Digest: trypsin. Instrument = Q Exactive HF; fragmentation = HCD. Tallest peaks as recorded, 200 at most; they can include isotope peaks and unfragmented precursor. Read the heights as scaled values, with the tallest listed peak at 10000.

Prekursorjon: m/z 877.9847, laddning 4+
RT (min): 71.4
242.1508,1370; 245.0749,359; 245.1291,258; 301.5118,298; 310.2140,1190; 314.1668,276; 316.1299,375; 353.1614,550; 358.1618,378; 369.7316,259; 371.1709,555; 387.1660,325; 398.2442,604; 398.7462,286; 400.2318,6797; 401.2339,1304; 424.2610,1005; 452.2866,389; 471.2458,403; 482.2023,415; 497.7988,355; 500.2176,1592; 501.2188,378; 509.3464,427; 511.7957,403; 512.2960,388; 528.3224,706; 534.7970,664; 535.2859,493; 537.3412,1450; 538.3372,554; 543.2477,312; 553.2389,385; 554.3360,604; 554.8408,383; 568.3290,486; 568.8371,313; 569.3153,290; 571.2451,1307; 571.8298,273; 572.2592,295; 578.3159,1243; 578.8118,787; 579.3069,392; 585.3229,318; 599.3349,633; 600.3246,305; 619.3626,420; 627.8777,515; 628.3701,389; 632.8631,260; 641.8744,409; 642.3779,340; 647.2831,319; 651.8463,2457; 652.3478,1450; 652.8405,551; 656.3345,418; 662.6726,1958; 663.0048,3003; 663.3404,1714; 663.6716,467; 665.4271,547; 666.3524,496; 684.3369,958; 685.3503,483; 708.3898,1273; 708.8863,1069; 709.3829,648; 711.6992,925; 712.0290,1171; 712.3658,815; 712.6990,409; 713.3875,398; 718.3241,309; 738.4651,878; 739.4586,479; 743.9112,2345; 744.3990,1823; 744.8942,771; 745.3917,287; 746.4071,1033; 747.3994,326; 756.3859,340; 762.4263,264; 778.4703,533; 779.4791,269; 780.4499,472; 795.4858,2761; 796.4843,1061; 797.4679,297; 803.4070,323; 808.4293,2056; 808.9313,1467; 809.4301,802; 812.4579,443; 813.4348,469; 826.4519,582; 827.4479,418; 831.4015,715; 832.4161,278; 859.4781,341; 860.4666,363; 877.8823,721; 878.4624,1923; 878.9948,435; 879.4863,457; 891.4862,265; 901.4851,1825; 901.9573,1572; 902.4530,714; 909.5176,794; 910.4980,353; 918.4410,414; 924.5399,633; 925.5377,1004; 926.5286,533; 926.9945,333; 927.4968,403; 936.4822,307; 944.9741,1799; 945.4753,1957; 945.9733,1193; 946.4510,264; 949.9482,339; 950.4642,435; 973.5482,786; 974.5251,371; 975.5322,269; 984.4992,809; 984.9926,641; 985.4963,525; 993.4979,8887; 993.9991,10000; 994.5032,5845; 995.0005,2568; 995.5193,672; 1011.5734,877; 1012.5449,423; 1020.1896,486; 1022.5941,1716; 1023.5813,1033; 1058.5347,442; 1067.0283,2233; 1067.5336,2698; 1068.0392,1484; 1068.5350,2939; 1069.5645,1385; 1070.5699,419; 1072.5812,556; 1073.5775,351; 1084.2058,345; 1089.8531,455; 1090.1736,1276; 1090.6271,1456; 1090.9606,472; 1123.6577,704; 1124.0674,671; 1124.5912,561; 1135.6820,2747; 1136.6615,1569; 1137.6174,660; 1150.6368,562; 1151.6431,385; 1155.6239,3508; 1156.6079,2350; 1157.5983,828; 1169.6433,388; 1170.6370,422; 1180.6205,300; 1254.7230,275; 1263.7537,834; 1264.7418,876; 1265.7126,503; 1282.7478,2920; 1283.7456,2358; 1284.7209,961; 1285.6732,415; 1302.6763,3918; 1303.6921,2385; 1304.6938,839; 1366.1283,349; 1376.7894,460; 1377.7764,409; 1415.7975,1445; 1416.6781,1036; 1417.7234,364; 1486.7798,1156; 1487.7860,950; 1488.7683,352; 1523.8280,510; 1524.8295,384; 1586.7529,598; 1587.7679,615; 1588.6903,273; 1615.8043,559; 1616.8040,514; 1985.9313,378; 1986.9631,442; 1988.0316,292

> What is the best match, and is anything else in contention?
AAVPIVNLKDELLFPSWEALFSGSEGPLKPGAR (confidence 99%)

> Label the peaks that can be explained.
242.1508 is b3, 245.1291 is int FP, 310.2140 is int VPI, 316.1299 is int WE, 353.1614 is int PSW-H2O, 358.1618 is int DEL, 369.7316 is y7++, 371.1709 is int PSW, 387.1660 is int WEA, 398.2442 is y8++, 398.7462 is y8++ iso1, 400.2318 is y4, 401.2339 is y4 iso1, 452.2866 is b5, 471.2458 is int DELL, 500.2176 is int PSWE, 501.2188 is int PSWE iso1, 528.3224 is y5, 534.7970 is y11++, 537.3412 is int PIVNL, 569.3153 is y12-H2O++, 578.3159 is y12++, 651.8463 is y13++, 652.3478 is y13++ iso1, 662.6726 is y19+++, 663.0048 is y19+++ iso1, 663.3404 is y19+++ iso2, 663.6716 is y19+++ iso3, 684.3369 is int PSWEAL, 708.3898 is y14++, 708.8863 is y14++ iso1, 709.3829 is y14++ iso2, 711.6992 is y20+++, 712.0290 is y20+++ iso1, 712.3658 is y20+++ iso2, 712.6990 is y20+++ iso3, 738.4651 is y7, 743.9112 is y15++, 778.4703 is b8, 779.4791 is b8 iso1, 795.4858 is y8, 796.4843 is y8 iso1, 808.4293 is y16++, 808.9313 is y16++ iso1, 809.4301 is y16++ iso2, 901.4851 is y17++, 924.5399 is y9, 936.4822 is y18-NH3++, 944.9741 is y18++, 945.4753 is y18++ iso1, 945.9733 is y18++ iso2, 984.4992 is y19-H2O++, 984.9926 is y19-H2O++ iso1, 985.4963 is y19-H2O++ iso2, 993.4979 is y19++, 993.9991 is y19++ iso1, 994.5032 is y19++ iso2, 995.0005 is y19++ iso3, 1011.5734 is y10, 1058.5347 is y20-NH3++, 1067.0283 is y20++, 1067.5336 is y20++ iso1, 1068.0392 is y20++ iso2, 1068.5350 is y20++ iso3, 1069.5645 is b30+++, 1137.6174 is y12-H2O, 1150.6368 is b11, 1151.6431 is b11 iso1, 1155.6239 is y12, 1263.7537 is b12, 1285.6732 is y13-NH3, 1302.6763 is y13, 1376.7894 is b13, 1486.7798 is y15, 1487.7860 is y15 iso1

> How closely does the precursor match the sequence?
Expected m/z 877.9764; deviation +9.4 ppm.

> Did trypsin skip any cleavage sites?
1 left uncut: after K9.

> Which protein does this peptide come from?
Collagen alpha-1(XVIII) chain (COL18A1, P39060), residues 1638 to 1670.

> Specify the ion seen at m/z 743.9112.
The peak at m/z 743.9112 comes from y15++, that is, the last 15 residues (ALFSGSEGPLKPGAR), charge 2+.